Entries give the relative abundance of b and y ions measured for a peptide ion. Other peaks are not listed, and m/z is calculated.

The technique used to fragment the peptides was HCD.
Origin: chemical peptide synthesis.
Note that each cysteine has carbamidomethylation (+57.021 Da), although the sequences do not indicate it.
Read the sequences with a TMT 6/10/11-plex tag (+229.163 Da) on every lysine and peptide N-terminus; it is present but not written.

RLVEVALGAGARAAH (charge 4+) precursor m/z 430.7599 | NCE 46
156.08	629	y1+
193.64	110	b1++
227.11	90	y2+
250.18	50	b2++
291.66	20	y6++
298.15	50	y3+
299.72	90	b3++
327.18	30	y7++
355.69	20	y8++
364.24	999	b4++
386.27	50	b1+
413.77	320	b5++
449.29	380	b6++
454.25	20	y4+
474.96	60	b12+++
498.64	10	b13+++
499.36	20	b2+
505.83	60	b7++
525.29	20	y5+
534.34	150	b8++
569.86	40	b9++
582.31	130	y6+
633.89	20	b11++
653.35	50	y7+
710.37	120	y8+
727.47	230	b4+
823.45	30	y9+
826.53	80	b5+
894.49	20	y10+
897.57	80	b6+
1067.68	10	b8+

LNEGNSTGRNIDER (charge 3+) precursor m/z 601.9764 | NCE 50
175.12	699	y1+
304.16	999	y2+
343.25	210	b1+
419.19	50	y3+
457.30	310	b2+
532.27	20	y4+
579.81	10	b9++
586.34	120	b3+
643.36	120	b4+
646.32	40	y5+
757.40	70	b5+
844.44	30	b6+
1002.51	10	b8+

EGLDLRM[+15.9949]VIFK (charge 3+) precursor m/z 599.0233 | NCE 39
359.21	64	b1+
376.28	97	y1+
416.23	32	b2+
457.27	81	b6++
523.34	210	y2+
529.32	48	b3+
576.36	403	y7++
636.43	113	y3+
644.35	999	b4+
735.50	48	y4+
757.43	32	b5+

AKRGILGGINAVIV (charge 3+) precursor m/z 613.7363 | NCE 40
118.09	10	y1+
231.17	90	y2+
549.38	20	b6++
577.89	10	b7++
606.40	110	b8++
662.95	160	b9++
719.97	999	b10++
755.49	350	b11++
805.02	50	b12++

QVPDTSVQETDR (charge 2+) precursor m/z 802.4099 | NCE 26
175.12	519	y1+
290.15	20	y2+
358.23	529	b1+
391.19	110	y3+
457.30	999	b2+
520.24	20	y4+
554.35	20	b3+
623.80	30	y11++
648.29	40	y5+
669.38	509	b4+
770.42	40	b5+
834.40	30	y7+
857.46	50	b6+
935.44	529	y8+
956.53	90	b7+
1050.47	30	y9+
1084.58	50	b8+
1147.52	849	y10+
1213.63	80	b9+
1246.59	230	y11+
1429.70	290	b11+

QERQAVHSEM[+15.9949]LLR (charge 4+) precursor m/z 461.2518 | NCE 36
175.12	280	y1+
288.20	120	y2+
322.19	70	b3++
358.23	50	b1+
360.20	160	b7+++
386.22	110	b4++
389.21	140	b8+++
401.29	190	y3+
421.74	500	b5++
432.23	100	b9+++
451.23	30	y7++
471.27	999	b6++
481.24	40	b10+++
487.27	70	b2+
539.80	300	b7++
548.32	100	y4+
583.32	50	b8++
600.31	20	y10++
643.37	20	b3+
647.84	60	b9++
677.37	50	y5+
678.36	10	y11++
721.36	20	b10++
764.40	70	y6+
842.47	50	b5+
941.54	80	b6+

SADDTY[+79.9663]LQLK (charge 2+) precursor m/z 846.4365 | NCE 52
317.20	659	b1+
376.28	440	y1+
388.24	250	b2+
489.36	140	y2+
503.27	549	b3+
617.42	40	y3+
618.29	999	b4+
719.34	240	b5+
962.37	20	b6+

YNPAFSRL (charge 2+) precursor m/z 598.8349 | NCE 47
132.10	30	y1+
288.20	40	y2+
375.24	30	y3+
393.23	300	b1+
507.28	999	b2+
522.30	30	y4+
533.29	20	b7++
593.34	20	y5+
604.33	100	b3+
675.37	210	b4+
690.39	80	y6+
804.44	30	y7+
822.43	30	b5+

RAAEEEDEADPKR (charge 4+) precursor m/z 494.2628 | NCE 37
175.12	130	y1+
193.64	10	b1++
315.22	999	y3++
329.20	40	b4++
393.72	30	b5++
408.25	40	y5++
458.24	40	b6++
472.77	50	y6++
515.75	270	b7++
530.29	30	y7++
580.28	160	b8++
594.81	30	y8++
600.64	20	b12+++
615.79	70	b9++
659.33	20	y9++
673.31	450	b10++
1030.50	20	b7+

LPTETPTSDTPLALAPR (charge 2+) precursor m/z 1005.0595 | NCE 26
272.17	50	y2+
343.21	60	y3+
343.25	999	b1+
440.31	20	b2+
456.29	20	y4+
527.33	10	y5+
541.35	30	b3+
619.84	10	y12++
670.40	150	b4+
737.47	30	y7+
771.45	150	b5+
833.94	270	y16++
838.51	310	y8+
953.54	10	y9+
969.55	10	b7+
1040.57	10	y10+
1171.60	150	b9+
1238.67	120	y12+
1272.65	20	b10+
1339.72	50	y13+
1468.76	10	y14+
1666.86	130	y16+

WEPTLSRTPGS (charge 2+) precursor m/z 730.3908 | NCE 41
163.07	20	y2+
260.12	639	y3+
361.17	140	y4+
416.25	759	b1+
545.29	999	b2+
550.31	240	b7++
600.83	20	b8++
604.30	90	y6+
642.34	60	b3+
677.87	40	b10++
717.39	50	y7+
743.39	300	b4+
818.44	50	y8+
856.48	180	b5+
915.49	709	y9+
943.51	100	b6+
1044.53	130	y10+

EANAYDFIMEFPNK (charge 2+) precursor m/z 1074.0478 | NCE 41
359.21	599	b1+
376.28	390	y1+
430.25	390	b2+
490.32	140	y2+
544.29	579	b3+
587.37	719	y3+
615.33	370	b4+
734.44	210	y4+
778.39	160	b5+
863.48	40	y5+
893.42	999	b6+
994.52	60	y6+
1040.49	340	b7+
1153.57	100	b8+
1284.61	50	b9+